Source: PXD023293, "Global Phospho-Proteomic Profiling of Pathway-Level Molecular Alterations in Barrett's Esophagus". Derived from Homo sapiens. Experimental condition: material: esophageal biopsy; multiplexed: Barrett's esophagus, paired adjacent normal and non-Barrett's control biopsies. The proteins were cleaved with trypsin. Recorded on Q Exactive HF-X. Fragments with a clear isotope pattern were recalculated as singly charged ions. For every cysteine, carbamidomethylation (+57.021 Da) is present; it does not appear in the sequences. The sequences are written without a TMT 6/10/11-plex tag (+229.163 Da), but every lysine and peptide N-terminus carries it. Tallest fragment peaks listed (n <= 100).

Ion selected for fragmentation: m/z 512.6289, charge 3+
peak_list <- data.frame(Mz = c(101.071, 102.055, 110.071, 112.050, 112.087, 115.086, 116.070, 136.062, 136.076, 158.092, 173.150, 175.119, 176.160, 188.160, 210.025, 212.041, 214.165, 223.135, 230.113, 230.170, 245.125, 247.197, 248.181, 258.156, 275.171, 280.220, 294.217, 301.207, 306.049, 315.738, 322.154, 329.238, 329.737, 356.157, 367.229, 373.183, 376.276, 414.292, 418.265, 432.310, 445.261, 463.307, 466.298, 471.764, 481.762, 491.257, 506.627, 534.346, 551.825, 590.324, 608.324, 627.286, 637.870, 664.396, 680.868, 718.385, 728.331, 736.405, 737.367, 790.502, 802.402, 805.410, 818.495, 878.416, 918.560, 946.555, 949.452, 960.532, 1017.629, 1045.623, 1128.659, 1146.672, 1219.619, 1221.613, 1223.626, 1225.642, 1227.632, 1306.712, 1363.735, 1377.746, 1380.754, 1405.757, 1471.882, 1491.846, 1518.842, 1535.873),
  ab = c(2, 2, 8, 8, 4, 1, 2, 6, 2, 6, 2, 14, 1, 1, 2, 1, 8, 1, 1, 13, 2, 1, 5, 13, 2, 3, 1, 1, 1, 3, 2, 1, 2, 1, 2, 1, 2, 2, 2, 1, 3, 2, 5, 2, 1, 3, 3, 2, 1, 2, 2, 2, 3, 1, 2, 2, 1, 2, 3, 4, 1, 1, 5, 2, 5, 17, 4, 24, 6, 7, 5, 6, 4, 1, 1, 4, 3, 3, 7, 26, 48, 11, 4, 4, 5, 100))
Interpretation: KACQVTQSR
P(correct): 99%
Alternatives: nothing close
Elemental formula: C58[13C]8H116N18[15N]2O19S
Share of listed intensity explained: 45%
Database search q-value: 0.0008
Protein match: Dr1-associated corepressor (DRAP1, Q14919)
Residues: 52-60
Observed mass: 1534.865 Da
Order taken from the database: none
Assignments:
Imm-Q	101.071
Imm-R-NH3	112.087
y1-NH3	158.092
y1	175.119
intact tag	230.170
y2-NH3	245.125
b1++	294.217
b2++	329.737
y3-NH3	373.183
y4	491.257
precursor-H2O+++	506.627
y5	590.324
b7++	637.870
y6	718.385
a3	790.502
b3	818.495
y7	878.416
a4	918.560
b4	946.555
y8	949.452
a5	1017.629
b5	1045.623
b6-H2O	1128.659
b6	1146.672
precursor	1535.873